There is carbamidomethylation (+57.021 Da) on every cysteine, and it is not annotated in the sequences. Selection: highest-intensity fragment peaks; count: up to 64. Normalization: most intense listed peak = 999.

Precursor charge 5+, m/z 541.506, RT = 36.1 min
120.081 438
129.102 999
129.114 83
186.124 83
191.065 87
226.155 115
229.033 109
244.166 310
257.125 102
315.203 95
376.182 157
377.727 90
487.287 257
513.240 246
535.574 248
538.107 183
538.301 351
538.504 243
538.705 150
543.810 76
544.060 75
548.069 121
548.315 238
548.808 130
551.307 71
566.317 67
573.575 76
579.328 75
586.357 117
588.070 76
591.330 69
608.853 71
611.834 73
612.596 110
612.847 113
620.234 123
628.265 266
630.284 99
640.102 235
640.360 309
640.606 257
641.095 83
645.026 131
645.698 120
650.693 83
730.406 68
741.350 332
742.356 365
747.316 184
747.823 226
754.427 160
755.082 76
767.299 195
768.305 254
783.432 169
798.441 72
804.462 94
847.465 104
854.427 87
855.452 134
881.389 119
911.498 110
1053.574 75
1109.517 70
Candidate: KQVSGPERTIPITREEKPAVTAAPK
Match probability: 90%
Chemical formula: C118H203N35O37
Theoretical neutral mass: 2702.5079 Da
Share of listed intensity explained: 36%
Protein: Alpha-crystallin B chain (CRYAB, P02511)
Location: 150-174
Precursor neutral mass: 2702.494 Da
Order not shown by the fragments: K1-V3, G5-I10, P11-E16, P18-A19, T21-A22, P24-K25
Ions assigned: y2 (244.166), y3 (315.203), y5 (487.287), y6 (586.357), y8^2 (377.727), y15^2 (804.462), y21^3 (754.427), y22^3 (783.432), b10^2 (548.808), b16^2 (911.498), b17^3 (650.693), y1-H2O (129.102), y2-H2O (226.155), y7-NH3 (640.360), b2-H2O^2 (120.081), b6-H2O (579.328), p-NH3^5 (538.107), R immonium (129.114)
Likely also present: KSEDCFILDHGKDG, charge 3, m/z 540.92; its peaks: y2 (191.065), y4 (376.182), y5 (513.240), b5 (620.234), y7 (741.350), b6 (767.299)

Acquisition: Species of origin: Homo sapiens. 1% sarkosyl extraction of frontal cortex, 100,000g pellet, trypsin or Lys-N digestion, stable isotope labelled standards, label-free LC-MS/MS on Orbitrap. The protease here was Lys-N. Instrument: Orbitrap Eclipse (fragmentation by HCD).